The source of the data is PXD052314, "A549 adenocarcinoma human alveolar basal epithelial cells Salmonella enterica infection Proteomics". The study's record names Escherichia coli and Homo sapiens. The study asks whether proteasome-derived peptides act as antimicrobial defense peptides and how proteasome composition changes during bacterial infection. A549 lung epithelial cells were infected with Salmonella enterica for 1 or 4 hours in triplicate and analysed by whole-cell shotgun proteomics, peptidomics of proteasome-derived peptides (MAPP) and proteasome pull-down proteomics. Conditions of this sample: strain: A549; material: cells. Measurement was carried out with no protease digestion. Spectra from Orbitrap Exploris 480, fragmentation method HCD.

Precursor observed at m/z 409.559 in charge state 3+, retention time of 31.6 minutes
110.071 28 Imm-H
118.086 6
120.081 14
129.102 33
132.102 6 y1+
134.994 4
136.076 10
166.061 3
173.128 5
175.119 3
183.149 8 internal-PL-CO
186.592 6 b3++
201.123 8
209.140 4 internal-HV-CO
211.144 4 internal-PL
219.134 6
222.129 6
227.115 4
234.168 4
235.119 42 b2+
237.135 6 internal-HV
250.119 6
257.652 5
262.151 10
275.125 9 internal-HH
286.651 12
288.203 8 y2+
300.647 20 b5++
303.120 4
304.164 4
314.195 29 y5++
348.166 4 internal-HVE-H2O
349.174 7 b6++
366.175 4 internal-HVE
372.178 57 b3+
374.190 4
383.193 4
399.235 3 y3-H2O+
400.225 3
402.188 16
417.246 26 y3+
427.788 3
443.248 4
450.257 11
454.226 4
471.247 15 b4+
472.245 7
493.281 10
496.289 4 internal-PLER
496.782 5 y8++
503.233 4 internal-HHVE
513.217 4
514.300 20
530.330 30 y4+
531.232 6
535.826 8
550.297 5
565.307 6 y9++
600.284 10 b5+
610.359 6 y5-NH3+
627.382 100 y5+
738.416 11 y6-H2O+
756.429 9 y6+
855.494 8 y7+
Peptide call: PHHVEPLERL (prob. 0.99)
Molecular formula: C55H87N17O15
Cleavages seen: 9 of 9
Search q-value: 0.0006
Protein match: Serpin H1 (SERPINH1, P50454)
Protein positions: 272-281
Protein's organism: Homo sapiens
Observed mass: 1225.655 Da
Residues the ladder does not order: none